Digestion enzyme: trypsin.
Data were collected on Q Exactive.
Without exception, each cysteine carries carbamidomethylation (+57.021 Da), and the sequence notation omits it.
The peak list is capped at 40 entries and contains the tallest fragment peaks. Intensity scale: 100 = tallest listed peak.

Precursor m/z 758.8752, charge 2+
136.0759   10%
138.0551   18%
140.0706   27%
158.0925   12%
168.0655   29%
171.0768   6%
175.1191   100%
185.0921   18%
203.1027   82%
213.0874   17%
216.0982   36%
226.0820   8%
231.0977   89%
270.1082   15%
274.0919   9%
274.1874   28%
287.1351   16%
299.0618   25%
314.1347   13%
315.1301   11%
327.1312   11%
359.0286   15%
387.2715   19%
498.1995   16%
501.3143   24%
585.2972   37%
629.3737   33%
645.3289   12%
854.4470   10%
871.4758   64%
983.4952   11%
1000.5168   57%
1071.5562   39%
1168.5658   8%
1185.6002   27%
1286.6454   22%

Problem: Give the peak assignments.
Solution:
- y1+ +R, 175.1191
- y2+ +V, 274.1874
- y3+ +L, 387.2715
- y4+ +N, 501.3143
- y5+ +Q, 629.3737
- y7+ +NQ, 871.4758
- y8+ +E, 1000.5168
- y9+ +A, 1071.5562
- y10+ +N, 1185.6002
- y11+ +T, 1286.6454
- b2+ +TE, 231.0977
- y1-NH3+, 158.0925
- y7-NH3+, 854.4470
- y8-NH3+, 983.4952
- y10-NH3+, 1168.5658
- b2-H2O+, 213.0874
- b3-H2O+, 314.1347
- a2+, 203.1027
- int. TN, 216.0982
- int. TNA, 287.1351
- int. NAE, 315.1301

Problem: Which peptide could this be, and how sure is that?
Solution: TETNAENQQNLVR
Probability correct: 99%
Also possible: none found

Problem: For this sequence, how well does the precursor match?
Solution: Against the calculated m/z of 758.8712, the error is +5.3 ppm.

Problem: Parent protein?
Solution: Coagulation factor X (F10, F6TDH5), residues 223 to 235.